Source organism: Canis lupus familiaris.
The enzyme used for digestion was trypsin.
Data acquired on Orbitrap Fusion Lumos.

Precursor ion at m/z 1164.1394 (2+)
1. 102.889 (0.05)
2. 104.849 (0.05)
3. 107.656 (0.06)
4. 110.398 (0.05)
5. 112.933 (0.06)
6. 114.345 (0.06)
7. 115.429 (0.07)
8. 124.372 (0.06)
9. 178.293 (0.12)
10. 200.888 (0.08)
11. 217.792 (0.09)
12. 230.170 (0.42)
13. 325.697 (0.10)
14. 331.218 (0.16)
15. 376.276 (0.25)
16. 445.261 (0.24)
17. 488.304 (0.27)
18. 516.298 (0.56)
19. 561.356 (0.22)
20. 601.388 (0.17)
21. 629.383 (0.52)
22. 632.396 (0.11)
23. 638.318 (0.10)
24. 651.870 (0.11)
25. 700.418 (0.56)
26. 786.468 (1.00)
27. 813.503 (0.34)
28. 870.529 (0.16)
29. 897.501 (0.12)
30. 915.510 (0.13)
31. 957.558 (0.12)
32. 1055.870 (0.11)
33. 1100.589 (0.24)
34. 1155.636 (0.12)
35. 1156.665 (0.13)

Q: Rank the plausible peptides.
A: [TMT6plex]-TNAIALGSAQAGQEPGAGQK[TMT6plex]
Conf.: confident
Other candidates: none found

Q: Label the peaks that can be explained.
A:
ion	m/z
y6	786.468
b3	516.298
b5	700.418
b4	629.383
whole tag	230.170
b6	813.503
a3	488.304
y1	376.276
b2	445.261
y9	1100.589
y3	561.356
a4	601.388
b1	331.218
b7	870.529
y7	915.510
b8	957.558
y7-H2O	897.501
parent-NH3++	1155.636
y4	632.396

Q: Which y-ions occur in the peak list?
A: y1, y3, y4, y6, y7 and y9.

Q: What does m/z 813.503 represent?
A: The identity of the m/z 813.503 peak is b6: the first 6 residues (TNAIAL), charge 1+.